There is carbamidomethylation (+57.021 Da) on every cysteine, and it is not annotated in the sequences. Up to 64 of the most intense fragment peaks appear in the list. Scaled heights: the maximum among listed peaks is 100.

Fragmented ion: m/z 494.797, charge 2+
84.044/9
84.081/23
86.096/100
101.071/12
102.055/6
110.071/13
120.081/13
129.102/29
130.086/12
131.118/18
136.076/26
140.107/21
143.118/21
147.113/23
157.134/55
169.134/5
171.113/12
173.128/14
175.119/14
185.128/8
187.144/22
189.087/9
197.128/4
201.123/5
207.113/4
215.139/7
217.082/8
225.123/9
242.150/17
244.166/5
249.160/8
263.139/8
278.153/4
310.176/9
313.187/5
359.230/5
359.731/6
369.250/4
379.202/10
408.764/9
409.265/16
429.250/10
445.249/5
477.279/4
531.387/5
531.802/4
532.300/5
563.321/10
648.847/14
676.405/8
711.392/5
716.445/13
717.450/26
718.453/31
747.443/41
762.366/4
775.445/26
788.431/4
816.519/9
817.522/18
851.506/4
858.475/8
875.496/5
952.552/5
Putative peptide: LQALK[Propionyl]TMK 90%
PTMs: propionylation on K5 | Formula: C44H81N11O12S | Intensity explained: 39% | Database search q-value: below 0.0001 | Organism: Homo sapiens | Observed mass: 987.579 Da
Fragment matches: {"84.044": "Q-NH3 immonium", "84.081": "K-NH3 immonium", "86.096": "L/I immonium", "101.071": "Q immonium", "129.102": "y1-H2O", "130.086": "y1-NH3", "147.113": "y1", "225.123": "b2-NH3", "242.150": "b2", "278.153": "y2", "313.187": "b3", "369.250": "int. ALK[Propionyl]", "379.202": "y3", "429.250": "y7-H2O 2+", "563.321": "y4", "676.405": "y5", "747.443": "y6", "858.475": "y7-NH3", "875.496": "y7"}

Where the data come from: Species in the dataset: Escherichia coli and Homo sapiens. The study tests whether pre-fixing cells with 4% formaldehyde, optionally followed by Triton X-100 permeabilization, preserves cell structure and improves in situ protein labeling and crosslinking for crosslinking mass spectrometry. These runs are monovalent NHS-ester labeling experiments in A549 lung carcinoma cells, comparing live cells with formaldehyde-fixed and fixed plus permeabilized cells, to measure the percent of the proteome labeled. Experimental condition: strain: A549; material: cells; treatment: no fixation; dose: 1 mM labeling reagent; time: 30 min labeling; medium: Ham's F-12K with 10% FBS. The digestion used trypsin. Instrument: Orbitrap Eclipse, HCD.